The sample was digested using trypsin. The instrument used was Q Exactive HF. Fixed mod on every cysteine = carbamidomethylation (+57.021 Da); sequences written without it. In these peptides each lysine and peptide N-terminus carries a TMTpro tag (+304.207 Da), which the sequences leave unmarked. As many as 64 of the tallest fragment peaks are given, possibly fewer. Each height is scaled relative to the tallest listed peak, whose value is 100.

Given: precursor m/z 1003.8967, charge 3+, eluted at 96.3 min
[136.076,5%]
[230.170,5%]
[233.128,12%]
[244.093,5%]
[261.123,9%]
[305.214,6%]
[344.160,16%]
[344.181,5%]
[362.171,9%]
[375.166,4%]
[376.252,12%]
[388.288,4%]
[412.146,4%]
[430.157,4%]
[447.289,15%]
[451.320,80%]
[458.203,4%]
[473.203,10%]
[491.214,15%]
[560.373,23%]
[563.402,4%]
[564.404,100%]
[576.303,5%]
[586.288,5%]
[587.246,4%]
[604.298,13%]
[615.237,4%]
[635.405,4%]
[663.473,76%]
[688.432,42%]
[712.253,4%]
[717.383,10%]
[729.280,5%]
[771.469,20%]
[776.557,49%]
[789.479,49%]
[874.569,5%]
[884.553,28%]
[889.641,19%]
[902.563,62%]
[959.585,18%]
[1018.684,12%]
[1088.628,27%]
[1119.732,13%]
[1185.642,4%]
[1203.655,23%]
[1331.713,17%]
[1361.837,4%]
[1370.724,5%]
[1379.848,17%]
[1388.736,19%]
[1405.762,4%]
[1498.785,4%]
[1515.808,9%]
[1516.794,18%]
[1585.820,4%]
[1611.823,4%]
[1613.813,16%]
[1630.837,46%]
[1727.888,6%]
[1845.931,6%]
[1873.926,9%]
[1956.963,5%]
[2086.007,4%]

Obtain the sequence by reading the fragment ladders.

The 3+ precursor at m/z 1003.8967 corresponds to a neutral mass of 3008.668 Da.

y series, read from the C-terminus, starting from water plus a proton (19.018):
y1 451.320: +432.302 = K(+304.21)
y2 564.404: +113.084 = L/I
y3 663.473: +99.069 = V
y4 776.557: +113.084 = L/I
y5 889.641: +113.084 = L/I
y6 1018.684: +129.043 = E
y7 1119.732: +101.048 = T
y9 1379.848: +260.116 = perhaps L/I + M(+15.99), or P + Y (order unknown)
Interval from the last y ion to the full peptide (MH+): 1629.83 = an unassigned stretch

The b series is read from the N-terminus and starts from a proton (1.007):
b1 376.252: +375.245 = A with the terminal +304.21
b2 447.289: +71.037 = A
b3 560.373: +113.084 = L/I
b4 688.432: +128.059 = Q
b5 789.479: +101.047 = T
b6 902.563: +113.084 = L/I
b7 959.585: +57.022 = G
b8 1088.628: +129.043 = E
b9 1203.655: +115.027 = D
b10 1331.713: +128.058 = Q
b11 1388.736: +57.023 = G
b12 1516.794: +128.058 = Q
b13 1630.837: +114.043 = N
b14 1727.888: +97.051 = P

From b 1727.888, y 1119.732 and the neutral mass: 163.06 = Y

The peptide in the match is AALQTIGEDQGQNPYTELLVLK, at 3008.668 Da by calculation. The steps do not tell L from I, so the letters chosen there are not shown by the ladders.

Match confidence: secure, 99%
Explained peaks:
* 451.320 = y1
* 564.404 = y2
* 663.473 = y3
* 776.557 = y4
* 889.641 = y5
* 1018.684 = y6
* 1119.732 = y7
* 1379.848 = y9
* 376.252 = b1
* 447.289 = b2
* 560.373 = b3
* 688.432 = b4
* 789.479 = b5
* 902.563 = b6
* 959.585 = b7
* 1088.628 = b8
* 1203.655 = b9
* 1331.713 = b10
* 1388.736 = b11
* 1516.794 = b12
* 1630.837 = b13
* 1727.888 = b14
* 1361.837 = y9-18
* 771.469 = b5-18
* 884.553 = b6-18
* 1185.642 = b9-18
* 1370.724 = b11-18
* 1498.785 = b12-18
* 1613.813 = b13-17
* 1873.926 = b15-17
* 874.569 = a6
* 233.128 = int. PY-28
* 244.093 = int. DQ
* 261.123 = int. PY
* 344.160 = int. PYT-18
* 344.181 = int. TEL
* 362.171 = int. PYT
* 375.166 = int. NPY
* 430.157 = int. GEDQ
* 491.214 = int. PYTE
* 604.298 = int. PYTEL
* 717.383 = int. PYTELL
* 136.076 = imm. Y
* 305.214 = whole tag